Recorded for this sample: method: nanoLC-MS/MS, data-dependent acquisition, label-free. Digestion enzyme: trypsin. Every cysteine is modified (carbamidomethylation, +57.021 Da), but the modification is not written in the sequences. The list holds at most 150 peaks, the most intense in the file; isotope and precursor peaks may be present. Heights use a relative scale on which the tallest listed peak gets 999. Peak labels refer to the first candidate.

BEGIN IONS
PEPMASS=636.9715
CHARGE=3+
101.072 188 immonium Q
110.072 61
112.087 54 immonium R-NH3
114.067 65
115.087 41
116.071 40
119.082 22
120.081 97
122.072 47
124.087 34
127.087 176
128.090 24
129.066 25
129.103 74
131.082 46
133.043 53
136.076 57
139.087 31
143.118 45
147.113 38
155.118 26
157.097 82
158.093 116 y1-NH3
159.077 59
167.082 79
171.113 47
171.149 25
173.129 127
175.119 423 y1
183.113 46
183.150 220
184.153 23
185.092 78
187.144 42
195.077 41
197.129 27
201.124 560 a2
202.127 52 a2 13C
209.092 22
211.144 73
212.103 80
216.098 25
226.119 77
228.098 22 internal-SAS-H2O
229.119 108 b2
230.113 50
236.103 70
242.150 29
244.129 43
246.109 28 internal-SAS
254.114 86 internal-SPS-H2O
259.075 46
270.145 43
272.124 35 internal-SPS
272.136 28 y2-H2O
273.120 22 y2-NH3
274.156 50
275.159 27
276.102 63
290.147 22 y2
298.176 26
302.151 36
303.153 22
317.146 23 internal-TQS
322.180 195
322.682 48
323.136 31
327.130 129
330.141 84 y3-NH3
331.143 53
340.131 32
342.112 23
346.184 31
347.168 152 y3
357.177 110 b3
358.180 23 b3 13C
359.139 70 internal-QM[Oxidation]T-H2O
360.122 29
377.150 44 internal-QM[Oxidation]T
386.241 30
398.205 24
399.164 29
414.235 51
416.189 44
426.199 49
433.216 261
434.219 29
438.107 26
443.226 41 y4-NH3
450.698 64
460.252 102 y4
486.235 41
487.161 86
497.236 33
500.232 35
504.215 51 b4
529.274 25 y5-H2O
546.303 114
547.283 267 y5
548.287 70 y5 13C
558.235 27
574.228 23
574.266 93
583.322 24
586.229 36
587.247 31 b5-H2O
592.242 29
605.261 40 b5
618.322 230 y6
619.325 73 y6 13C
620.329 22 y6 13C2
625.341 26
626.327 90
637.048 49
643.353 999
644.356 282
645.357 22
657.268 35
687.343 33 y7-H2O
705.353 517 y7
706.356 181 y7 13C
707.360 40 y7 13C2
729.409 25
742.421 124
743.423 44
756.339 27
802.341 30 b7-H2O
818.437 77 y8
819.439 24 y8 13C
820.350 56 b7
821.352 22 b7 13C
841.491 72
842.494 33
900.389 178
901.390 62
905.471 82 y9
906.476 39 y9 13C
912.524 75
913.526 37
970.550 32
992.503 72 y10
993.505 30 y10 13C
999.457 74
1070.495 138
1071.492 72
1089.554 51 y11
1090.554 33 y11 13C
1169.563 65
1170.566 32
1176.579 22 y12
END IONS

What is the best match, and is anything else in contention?
DIQM[Oxidation]TQSPSSLSASLGDR (firm, 99%)

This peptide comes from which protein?
Ig-like domain-containing protein (A0ABK0LY13), residues 10 to 27.

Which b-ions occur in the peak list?
b2, b3, b4, b5 and b7.